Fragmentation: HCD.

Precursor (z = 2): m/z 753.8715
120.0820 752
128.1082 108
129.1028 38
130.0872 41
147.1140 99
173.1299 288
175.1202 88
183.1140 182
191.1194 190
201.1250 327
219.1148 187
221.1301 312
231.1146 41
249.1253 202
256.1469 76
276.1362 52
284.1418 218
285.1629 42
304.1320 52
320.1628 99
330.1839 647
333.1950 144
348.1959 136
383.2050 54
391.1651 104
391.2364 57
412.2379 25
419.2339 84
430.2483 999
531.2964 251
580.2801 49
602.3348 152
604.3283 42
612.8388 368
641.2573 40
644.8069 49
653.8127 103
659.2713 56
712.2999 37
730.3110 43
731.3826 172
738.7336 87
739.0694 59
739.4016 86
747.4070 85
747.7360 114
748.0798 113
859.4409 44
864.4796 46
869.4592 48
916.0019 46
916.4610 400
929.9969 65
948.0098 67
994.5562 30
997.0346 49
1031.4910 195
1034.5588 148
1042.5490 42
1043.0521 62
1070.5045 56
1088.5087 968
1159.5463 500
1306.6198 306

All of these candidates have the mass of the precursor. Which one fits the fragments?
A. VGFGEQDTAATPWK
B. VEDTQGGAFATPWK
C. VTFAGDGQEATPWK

Option C, VTFAGDGQEATPWK.

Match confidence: 99%
Identified fragments: 147.1140 (y1+); 333.1950 (y2+); 430.2483 (y3+); 531.2964 (y4+); 602.3348 (y5+); 731.3826 (y6+); 859.4409 (y7+); 916.4610 (y8+); 1031.4910 (y9+); 1088.5087 (y10+); 1159.5463 (y11+); 580.2801 (y11++); 1306.6198 (y12+); 653.8127 (y12++); 201.1250 (b2+); 348.1959 (b3+); 419.2339 (b4+); 129.1028 (y1-H2O+); 130.0872 (y1-NH3+); 412.2379 (y3-H2O+); 1070.5045 (y10-H2O+); 644.8069 (y12-H2O++); 183.1140 (b2-H2O+); 330.1839 (b3-H2O+); 173.1299 (a2+); 391.2364 (a4+); 191.1194 (int. FA-CO); 219.1148 (int. FA); 221.1301 (int. TF-CO); 231.1146 (int. TF-H2O); 249.1253 (int. TF); 256.1469 (int. PW-CO); 276.1362 (int. FAG); 284.1418 (int. PW); 320.1628 (int. TFA); 391.1651 (int. FAGD); 120.0820 (imm(F))